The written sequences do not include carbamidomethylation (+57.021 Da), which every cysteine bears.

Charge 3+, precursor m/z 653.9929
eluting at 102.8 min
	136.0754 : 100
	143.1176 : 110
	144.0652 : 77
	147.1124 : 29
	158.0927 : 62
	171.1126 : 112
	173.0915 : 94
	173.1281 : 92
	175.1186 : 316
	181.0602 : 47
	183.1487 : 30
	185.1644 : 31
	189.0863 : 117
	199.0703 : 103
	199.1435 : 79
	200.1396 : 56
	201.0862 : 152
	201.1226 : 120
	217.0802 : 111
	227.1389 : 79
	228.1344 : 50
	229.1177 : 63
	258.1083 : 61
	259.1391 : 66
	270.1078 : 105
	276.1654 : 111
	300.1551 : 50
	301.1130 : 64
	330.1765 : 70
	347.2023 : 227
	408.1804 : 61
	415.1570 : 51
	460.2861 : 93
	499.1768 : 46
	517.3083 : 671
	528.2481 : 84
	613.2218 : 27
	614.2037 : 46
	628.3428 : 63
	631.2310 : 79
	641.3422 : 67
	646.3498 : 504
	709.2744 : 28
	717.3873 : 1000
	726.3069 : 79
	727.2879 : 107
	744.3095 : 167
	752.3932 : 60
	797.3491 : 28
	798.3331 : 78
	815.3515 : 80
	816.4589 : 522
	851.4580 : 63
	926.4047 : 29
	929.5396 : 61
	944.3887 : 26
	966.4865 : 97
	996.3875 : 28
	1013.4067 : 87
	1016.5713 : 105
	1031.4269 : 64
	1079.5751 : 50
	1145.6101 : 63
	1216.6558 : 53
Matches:
#1 DTNGENIAESLVAEGLATR	firm
Modified residues: none
Backbone bonds with an ion: 14 of 18
Protein: Staphylococcal nuclease domain-containing protein 1 (SND1, Q7KZF4)
Position in protein: 117-135
Protein's organism: Homo sapiens
Residues whose order the peaks leave open: D1-T2, N3-N6
Interpreted peaks: 143.1176 internal VA-CO; 158.0927 y1-NH3; 171.1126 internal VA; 173.0915 internal AT; 173.1281 internal SL-CO; 175.1186 y1; 189.0863 a2; 199.0703 b2-H2O; 200.1396 internal NI-CO; 201.0862 internal AE; 201.1226 internal SL; 217.0802 b2; 228.1344 internal NI; 258.1083 internal AEG; 259.1391 y2-NH3; 276.1654 y2; 300.1551 internal VAE; 301.1130 internal NGE; 330.1765 y3-NH3; 347.2023 y3; 415.1570 internal NGEN; 460.2861 y4; 499.1768 b5-H2O; 517.3083 y5; 613.2218 b6-H2O; 614.2037 b6-NH3; 628.3428 y6-H2O; 631.2310 b6; 646.3498 y6; 717.3873 y7; 726.3069 b7-H2O; 727.2879 b7-NH3; 744.3095 b7; 797.3491 b8-H2O; 798.3331 b8-NH3; 815.3515 b8; 816.4589 y8; 929.5396 y9; 944.3887 b9; 1013.4067 b10-H2O; 1016.5713 y10; 1031.4269 b10; 1145.6101 y11; 1216.6558 y12

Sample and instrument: The sample originates from Homo sapiens. Recorded for this sample: strain: HBLAK; material: cultured cells; genotype: empty vector control; health: benign urothelial; medium: CnT-Prime epithelial culture medium. The digesting enzyme was trypsin. Acquisition: HCD on Q Exactive.